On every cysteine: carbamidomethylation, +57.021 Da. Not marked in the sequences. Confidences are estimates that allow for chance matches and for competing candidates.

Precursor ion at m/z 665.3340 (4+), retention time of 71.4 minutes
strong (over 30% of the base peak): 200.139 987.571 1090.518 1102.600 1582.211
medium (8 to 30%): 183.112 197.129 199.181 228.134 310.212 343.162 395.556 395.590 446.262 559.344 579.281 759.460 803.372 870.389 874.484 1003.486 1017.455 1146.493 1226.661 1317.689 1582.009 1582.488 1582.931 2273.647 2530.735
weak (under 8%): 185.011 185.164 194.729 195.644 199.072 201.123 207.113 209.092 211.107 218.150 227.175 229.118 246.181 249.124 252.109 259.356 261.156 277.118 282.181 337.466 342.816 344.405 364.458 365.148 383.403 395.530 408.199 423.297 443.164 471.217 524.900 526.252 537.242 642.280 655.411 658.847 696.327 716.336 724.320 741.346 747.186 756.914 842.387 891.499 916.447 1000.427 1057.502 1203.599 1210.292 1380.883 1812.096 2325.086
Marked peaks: 200.14 is y2-H2O, 201.12 is y2-NH3, 218.15 is y2, 310.21 is internal PVL, 408.20 is internal HNGV, 423.30 is internal PVLI, 471.22 is b3, 537.24 is y10-NH3++, 579.28 is y5, 642.28 is b5, 658.85 is y12++, 716.34 is y6, 724.32 is b6-NH3, 741.35 is b6, 756.91 is y14++, 803.37 is y7, 870.39 is b7, 916.45 is y8, 1000.43 is b8-NH3, 1003.49 is y9, 1017.46 is b8, 1090.52 is y10, 1146.49 is b9, 1203.60 is y11
Assignment: WFHNGVEFEPVLISSLSHEMTAK, probability 0.99
Elemental formula: C122H180N30O35S | Theoretical neutral mass: 2657.2948 Da | Precursor mass error: +4.5 ppm | Observed mass: 2657.307 Da | Residues whose order the peaks leave open: W1-H3, N4-G5, P10-V11, E19-T21, A22-K23
Likely interfering peptide: NLDLDSIIAEVK/2 at m/z 665.37, with 228.13 is b2, 246.18 is y2, 343.16 is b3, 446.26 is y4, 559.34 is y5, 759.46 is y7, 874.48 is y8, 987.57 is y9, 1102.60 is y10

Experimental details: Biological source: Schistosoma mansoni. Conditions of this sample: material: esophageal fragment; time: adult, 45 days after mouse infection. Proteins were subjected to digestion with trypsin.